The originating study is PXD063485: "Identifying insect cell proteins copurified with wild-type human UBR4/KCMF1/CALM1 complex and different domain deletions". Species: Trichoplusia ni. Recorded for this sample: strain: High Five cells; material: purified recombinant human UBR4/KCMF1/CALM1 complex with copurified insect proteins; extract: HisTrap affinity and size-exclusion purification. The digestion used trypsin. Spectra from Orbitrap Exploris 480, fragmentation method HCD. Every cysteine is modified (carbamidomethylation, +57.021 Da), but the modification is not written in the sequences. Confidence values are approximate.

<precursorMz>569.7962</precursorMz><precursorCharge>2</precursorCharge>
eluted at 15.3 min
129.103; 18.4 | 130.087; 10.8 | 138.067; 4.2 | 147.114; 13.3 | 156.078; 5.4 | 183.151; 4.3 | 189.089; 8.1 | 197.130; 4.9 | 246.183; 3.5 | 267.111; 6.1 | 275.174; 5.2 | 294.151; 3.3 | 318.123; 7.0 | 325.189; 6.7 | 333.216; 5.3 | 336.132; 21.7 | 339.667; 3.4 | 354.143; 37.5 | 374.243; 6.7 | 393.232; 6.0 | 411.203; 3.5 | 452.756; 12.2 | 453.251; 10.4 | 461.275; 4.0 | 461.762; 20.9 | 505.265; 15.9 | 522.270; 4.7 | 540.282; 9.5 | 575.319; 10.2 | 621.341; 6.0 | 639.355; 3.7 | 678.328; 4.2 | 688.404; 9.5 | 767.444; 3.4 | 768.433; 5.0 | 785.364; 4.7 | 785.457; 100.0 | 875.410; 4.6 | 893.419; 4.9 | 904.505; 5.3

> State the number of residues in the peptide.
A total of 10 residues.

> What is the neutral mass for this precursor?
M = (m/z − 1.00728) × 2 = 1137.578 Da.

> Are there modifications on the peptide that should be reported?
No modification to report.

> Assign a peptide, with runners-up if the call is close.
* SEHPINQSVK	almost certain

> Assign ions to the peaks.
785.457 = y(7) | 354.143 = b(3) | 336.132 = b(3)-H2O | 461.762 = y(8)²⁺ | 129.103 = y(1)-H2O | 147.114 = y(1) | 452.756 = y(8)-H2O²⁺ | 130.087 = y(1)-NH3 | 453.251 = y(8)-NH3²⁺ | 575.319 = y(5) | 688.404 = y(6) | 540.282 = int PINQS | 189.089 = a(2) | 325.189 = int PIN | 267.111 = int EH | 393.232 = y(7)²⁺ | 904.505 = y(8)-H2O | 333.216 = y(3) | 768.433 = y(7)-NH3 | 893.419 = b(8) | 875.410 = b(8)-H2O | 678.328 = b(6) | 461.275 = y(4) | 639.355 = int PINQSV | 246.183 = y(2) | 767.444 = y(7)-H2O | 339.667 = b(6)²⁺

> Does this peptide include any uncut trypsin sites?
None.

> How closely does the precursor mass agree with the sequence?
The error is 0.0 ppm relative to the theoretical m/z of 569.7962.

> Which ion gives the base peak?
The ion y(7) accounts for m/z 785.457: the last 7 residues (PINQSVK), charge 1+.

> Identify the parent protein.
CTP synthase (LOC113507725, A0A7E5X1B5), residues 221 to 230.